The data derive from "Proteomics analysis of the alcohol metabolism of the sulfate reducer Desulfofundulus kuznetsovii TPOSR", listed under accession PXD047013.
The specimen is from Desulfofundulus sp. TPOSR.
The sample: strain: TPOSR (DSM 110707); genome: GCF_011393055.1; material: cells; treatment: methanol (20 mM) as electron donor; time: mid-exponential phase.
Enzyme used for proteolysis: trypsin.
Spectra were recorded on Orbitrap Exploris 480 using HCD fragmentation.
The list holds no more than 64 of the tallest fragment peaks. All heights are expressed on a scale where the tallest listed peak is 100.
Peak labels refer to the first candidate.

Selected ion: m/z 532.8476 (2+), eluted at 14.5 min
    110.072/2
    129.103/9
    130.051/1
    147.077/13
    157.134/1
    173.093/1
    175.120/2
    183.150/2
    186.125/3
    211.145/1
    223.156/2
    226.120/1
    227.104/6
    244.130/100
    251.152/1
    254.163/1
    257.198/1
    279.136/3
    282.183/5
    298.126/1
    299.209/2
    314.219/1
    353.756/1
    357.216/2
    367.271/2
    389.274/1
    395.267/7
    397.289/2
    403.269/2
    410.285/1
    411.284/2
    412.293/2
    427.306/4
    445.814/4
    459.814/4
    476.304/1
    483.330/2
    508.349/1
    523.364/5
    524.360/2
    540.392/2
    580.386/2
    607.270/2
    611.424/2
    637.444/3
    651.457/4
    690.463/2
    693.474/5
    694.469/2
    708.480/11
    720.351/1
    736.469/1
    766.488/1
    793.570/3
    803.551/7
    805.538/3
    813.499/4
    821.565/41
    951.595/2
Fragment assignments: y1+ = 147.077, y2+ = 244.130, y3+ = 357.216, y7+ = 766.488, y9+ = 951.595, y9++ = 476.304, b3+ = 299.209, b4+ = 427.306, b5+ = 524.360, b6+ = 637.444, b7+ = 708.480, b8+ = 821.565, b8++ = 411.284, b9++ = 459.814, y1-NH3+ = 130.051, y2-H2O+ = 226.120, y2-NH3+ = 227.104, b3-NH3+ = 282.183, b7-H2O+ = 690.463, b8-H2O+ = 803.551, a8+ = 793.570, int(PI-CO) = 183.150, int(GK) = 186.125, int(PI) = 211.145, int(KK) = 257.198, int(GKK) = 314.219, int(PIAL) = 395.267
Proposed peptide: IGKKPIALPQ
Assignment confidence: almost certain
Could also be: none
Chemical formula: C50H89N13O12 | Precursor mass error: +5.0 ppm | Share of listed intensity explained: 75% | Bonds covered: 8 of 9 | Protein match: Large ribosomal subunit protein uL6 (rplF, A0A1M6G997) | Order not fixed by the main ion series: G2-K3